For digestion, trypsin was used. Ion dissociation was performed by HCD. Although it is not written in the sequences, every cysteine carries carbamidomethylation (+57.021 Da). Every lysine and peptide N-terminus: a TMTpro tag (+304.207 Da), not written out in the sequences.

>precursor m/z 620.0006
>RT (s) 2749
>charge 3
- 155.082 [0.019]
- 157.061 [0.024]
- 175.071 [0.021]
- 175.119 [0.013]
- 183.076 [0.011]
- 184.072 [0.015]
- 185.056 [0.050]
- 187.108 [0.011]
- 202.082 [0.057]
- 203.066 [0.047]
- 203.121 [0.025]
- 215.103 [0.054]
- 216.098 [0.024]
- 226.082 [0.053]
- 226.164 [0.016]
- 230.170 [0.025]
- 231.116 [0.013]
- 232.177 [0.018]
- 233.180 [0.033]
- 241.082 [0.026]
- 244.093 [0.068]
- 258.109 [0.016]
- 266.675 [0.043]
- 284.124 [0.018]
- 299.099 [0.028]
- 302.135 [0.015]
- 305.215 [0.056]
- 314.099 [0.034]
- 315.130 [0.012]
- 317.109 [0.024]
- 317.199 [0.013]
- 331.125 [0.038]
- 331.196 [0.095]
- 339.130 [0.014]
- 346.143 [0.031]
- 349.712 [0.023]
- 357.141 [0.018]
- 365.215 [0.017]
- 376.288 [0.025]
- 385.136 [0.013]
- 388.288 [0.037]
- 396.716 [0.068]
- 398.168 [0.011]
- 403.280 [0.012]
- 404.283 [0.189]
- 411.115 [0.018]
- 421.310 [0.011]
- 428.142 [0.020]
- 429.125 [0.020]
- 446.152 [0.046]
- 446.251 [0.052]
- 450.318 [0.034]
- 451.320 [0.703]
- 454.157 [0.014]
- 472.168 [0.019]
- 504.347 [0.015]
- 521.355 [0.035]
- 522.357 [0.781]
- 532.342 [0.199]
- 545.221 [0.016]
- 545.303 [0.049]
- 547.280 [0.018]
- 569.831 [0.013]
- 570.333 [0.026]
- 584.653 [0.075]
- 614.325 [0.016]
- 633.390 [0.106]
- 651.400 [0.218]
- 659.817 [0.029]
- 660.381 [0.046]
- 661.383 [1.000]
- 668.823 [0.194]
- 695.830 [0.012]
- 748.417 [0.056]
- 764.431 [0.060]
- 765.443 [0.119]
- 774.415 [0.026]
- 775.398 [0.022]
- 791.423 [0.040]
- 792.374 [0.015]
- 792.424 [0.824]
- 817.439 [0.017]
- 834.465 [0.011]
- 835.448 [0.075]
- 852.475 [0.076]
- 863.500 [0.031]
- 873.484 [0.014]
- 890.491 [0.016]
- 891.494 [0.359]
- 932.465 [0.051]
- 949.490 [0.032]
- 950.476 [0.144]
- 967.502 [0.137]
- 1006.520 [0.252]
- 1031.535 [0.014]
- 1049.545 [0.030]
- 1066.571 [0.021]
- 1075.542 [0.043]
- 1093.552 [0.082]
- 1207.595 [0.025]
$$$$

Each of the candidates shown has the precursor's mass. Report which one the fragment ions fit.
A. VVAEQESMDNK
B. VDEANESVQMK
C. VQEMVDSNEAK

Final answer: C, VQEMVDSNEAK.

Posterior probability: 0.99
Assigned peaks: 661.383 b3+, 792.424 b4+, 522.357 y2+, 451.320 y1+, 891.494 b5+, 1006.520 b6+, 651.400 y3+, 532.342 b2+, 404.283 b1+, 950.476 y6-NH3+, 967.502 y6+, 765.443 y4+, 633.390 a3+, 1093.552 b7+, 852.475 y5+, 835.448 y5-NH3+, 244.093 internal-NE, 764.431 a4+, 202.082 internal-SN, 748.417 y4-NH3+, 305.215 tag ion, 215.103 internal-VD, 226.082 internal-NE-H2O, 185.056 internal-DS-H2O, 203.066 internal-DS, 446.152 internal-DSNE, 1075.542 b7-H2O+, 331.125 internal-SNE, 949.490 y6-H2O+, 863.500 a5+, 346.143 internal-MVD, 1049.545 y7-NH3+, 299.099 internal-DSN-H2O, 774.415 b4-H2O+, 1207.595 b8+, 376.288 a1+, 203.121 internal-MV-CO, 317.109 internal-DSN, 216.098 internal-NE-CO, 775.398 b4-NH3+, 1066.571 y7+, 175.071 internal-DS-CO, 284.124 internal-VDS-H2O, 226.164 y1++, 258.109 internal-QE, 614.325 prec-NH3+++, 184.072 internal-SN-H2O, 504.347 a2+, 302.135 internal-VDS, 873.484 b5-H2O+, 231.116 internal-MV, 317.199 y3-H2O++, 315.130 internal-NEA, 187.108 internal-VD-CO, 834.465 y5-H2O+